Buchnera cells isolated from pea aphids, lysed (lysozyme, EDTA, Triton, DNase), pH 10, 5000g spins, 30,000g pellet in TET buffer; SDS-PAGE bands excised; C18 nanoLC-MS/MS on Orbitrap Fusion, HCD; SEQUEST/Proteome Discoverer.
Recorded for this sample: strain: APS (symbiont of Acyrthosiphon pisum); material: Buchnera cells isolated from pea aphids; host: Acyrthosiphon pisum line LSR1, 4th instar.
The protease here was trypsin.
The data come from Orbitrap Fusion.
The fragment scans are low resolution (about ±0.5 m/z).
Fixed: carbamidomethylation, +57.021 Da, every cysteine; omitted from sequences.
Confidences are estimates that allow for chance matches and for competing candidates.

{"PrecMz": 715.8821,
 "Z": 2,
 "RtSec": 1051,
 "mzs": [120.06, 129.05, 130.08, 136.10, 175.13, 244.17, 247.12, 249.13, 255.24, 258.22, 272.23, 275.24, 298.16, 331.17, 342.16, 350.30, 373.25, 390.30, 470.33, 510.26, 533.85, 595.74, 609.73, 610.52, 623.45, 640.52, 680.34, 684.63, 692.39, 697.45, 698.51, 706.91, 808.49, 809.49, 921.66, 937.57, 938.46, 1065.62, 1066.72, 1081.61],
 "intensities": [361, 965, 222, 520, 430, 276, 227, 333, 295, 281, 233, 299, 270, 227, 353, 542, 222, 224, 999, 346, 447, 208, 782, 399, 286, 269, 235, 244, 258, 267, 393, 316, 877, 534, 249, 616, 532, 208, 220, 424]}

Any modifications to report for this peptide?
No.

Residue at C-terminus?
The residue is lysine (K).

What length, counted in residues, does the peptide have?
The peptide has 12 residues.

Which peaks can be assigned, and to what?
{"258.22": "y2-17", "275.24": "y2", "350.30": "b3", "373.25": "y3-17", "390.30": "y3", "510.26": "b4", "609.73": "y10(2+)", "623.45": "b5", "640.52": "y5", "706.91": "prec-18(2+)", "808.49": "y7", "809.49": "y7+i", "921.66": "y8", "1081.61": "y9"}

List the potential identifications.
1) VLHCLPALHDQK (firm)

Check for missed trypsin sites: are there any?
None present.

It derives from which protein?
Ornithine carbamoyltransferase (argI, P57449), residues 271 to 282.